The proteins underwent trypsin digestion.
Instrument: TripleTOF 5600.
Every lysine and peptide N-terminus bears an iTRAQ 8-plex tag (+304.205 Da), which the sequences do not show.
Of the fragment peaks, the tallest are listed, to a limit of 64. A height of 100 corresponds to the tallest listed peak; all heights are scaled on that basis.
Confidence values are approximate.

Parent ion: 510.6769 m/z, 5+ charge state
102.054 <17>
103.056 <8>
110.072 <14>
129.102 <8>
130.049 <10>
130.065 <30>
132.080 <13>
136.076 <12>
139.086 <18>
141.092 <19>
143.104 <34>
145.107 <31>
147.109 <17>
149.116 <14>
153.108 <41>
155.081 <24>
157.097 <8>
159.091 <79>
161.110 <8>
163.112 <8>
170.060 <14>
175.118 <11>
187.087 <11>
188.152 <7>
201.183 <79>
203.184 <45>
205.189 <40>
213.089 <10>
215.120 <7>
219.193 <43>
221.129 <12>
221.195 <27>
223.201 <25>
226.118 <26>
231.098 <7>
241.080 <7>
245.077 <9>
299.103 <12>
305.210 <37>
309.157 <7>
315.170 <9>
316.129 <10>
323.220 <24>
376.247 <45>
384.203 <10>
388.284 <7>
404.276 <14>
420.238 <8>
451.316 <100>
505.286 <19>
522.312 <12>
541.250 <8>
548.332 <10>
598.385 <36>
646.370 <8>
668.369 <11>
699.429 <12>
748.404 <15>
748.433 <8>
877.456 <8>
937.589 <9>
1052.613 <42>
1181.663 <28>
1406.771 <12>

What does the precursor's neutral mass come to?
A neutral mass of 2548.348 Da follows from (m/z − 1.00728) × 5.

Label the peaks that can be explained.
y1 +K at 451.32, y2 +F at 598.39, y3 +T at 699.43, b1 +A at 376.25, b2 +E at 505.29, b3 +K at 937.59, b4 +D at 1052.61, b5 +E at 1181.66, b7++ +PG at 668.37, b8 +A at 1406.77, internal PGA at 226.12, imm E at 102.05, imm W at 159.09, cleaved tag at 305.21

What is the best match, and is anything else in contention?
AEKDEPGAWEETFK
P(correct): 0.99

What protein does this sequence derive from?
Glucosidase II alpha subunit (GANAB, A0ABI8ARR4), residues 218 to 231.

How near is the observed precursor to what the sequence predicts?
A theoretical m/z of 510.6788 puts the error at -3.8 ppm.